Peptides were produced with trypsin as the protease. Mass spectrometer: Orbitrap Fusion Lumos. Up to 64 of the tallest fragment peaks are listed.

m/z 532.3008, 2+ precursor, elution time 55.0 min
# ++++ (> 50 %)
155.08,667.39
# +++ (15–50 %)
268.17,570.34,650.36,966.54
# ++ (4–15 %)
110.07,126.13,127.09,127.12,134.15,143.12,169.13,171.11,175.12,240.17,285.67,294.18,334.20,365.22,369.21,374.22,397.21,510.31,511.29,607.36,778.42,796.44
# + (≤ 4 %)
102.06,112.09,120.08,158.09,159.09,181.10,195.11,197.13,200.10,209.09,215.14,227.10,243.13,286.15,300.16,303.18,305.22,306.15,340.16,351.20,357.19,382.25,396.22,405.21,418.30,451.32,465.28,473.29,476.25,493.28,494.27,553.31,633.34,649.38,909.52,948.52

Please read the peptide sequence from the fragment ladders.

With a charge of 2+, the precursor at m/z 532.3008 amounts to 1062.587 Da as a neutral molecule.

For the y series, read from the C-terminus and start from water plus a proton (19.018):
y1 175.12: +156.10 = R
y2 303.18: +128.06 = Q
y3 374.22: +71.04 = A
y4 473.29: +99.07 = V
y5 570.34: +97.05 = P
y6 667.39: +97.05 = P
y7 796.44: +129.05 = E
y8 909.52: +113.08 = L/I
y9 966.54: +57.02 = G
Intact peptide (MH+) less the final y ion: 97.05 = P

We read the b series from the N-terminus, starting from a proton (1.007):
b2 155.08: +154.07 = a gap (could be G + P, in either order)
b3 268.17: +113.09 = L/I
b4 397.21: +129.04 = E

The assignment is PGLEPPVAQR, and calculation gives its mass as 1062.582 Da. The steps do not tell L from I, so the letters chosen there are not shown by the ladders.

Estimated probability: 99%
Assignments:
102.06,immonium E
112.09,immonium R-NH3
127.09,a2
143.12,internal GL-CO
155.08,b2
158.09,y1-NH3
169.13,internal PV-CO
171.11,internal GL
175.12,y1
195.11,internal PP
197.13,internal PV
200.10,internal AQ
209.09,internal EP-H2O
215.14,internal LE-CO
227.10,internal EP
240.17,a3
243.13,internal LE
268.17,b3
285.67,y5++
286.15,y2-NH3
294.18,internal PPV
300.16,internal GLE
303.18,y2
334.20,y6++
357.19,y3-NH3
365.22,internal PPVA
369.21,a4
374.22,y3
396.22,internal PVAQ
397.21,b4
473.29,y4
476.25,b5-H2O
493.28,internal PPVAQ
553.31,y5-NH3
570.34,y5
650.36,y6-NH3
667.39,y6
778.42,y7-H2O
796.44,y7
909.52,y8
948.52,y9-H2O
966.54,y9